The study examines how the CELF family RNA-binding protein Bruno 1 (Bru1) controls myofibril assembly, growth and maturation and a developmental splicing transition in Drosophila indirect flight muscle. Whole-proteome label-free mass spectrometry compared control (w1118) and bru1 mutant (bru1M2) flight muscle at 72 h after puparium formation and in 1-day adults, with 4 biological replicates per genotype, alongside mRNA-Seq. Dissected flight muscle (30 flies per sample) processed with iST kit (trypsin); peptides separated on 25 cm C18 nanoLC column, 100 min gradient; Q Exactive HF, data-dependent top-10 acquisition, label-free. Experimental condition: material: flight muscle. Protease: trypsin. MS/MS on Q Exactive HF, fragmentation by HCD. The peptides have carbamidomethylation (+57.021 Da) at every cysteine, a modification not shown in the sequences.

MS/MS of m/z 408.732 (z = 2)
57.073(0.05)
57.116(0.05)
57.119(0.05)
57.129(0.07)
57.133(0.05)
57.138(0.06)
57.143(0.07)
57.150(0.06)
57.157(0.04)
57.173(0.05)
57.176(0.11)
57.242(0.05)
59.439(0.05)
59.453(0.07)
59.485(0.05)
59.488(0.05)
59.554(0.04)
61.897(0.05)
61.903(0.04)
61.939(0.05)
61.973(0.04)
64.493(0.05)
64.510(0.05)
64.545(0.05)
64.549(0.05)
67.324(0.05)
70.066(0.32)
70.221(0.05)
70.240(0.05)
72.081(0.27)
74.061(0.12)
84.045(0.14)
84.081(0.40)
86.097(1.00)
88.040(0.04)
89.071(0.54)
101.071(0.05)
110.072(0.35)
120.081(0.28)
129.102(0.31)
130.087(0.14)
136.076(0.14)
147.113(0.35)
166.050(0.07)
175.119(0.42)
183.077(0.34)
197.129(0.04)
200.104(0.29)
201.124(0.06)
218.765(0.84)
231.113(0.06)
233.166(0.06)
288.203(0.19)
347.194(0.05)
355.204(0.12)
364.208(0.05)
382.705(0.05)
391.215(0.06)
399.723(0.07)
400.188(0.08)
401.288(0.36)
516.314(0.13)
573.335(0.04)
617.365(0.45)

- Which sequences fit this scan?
  AQTDLLR
Est. probability: 99%

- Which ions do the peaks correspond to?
  y1 (175.119) | y2 (288.203) | y3 (401.288) | y4 (516.314) | y5 (617.365) | b2 (200.104) | y6-H2O++ (364.208) | b2-NH3 (183.077) | prec-H2O++ (399.723) | T immonium (74.061) | Q-NH3 immonium (84.045) | L/I immonium (86.097) | D immonium (88.040) | Q immonium (101.071)

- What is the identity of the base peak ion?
  At m/z 86.097 the ion is L/I immonium, which denotes the immonium ion of leucine or isoleucine.

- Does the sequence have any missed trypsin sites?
  It has none.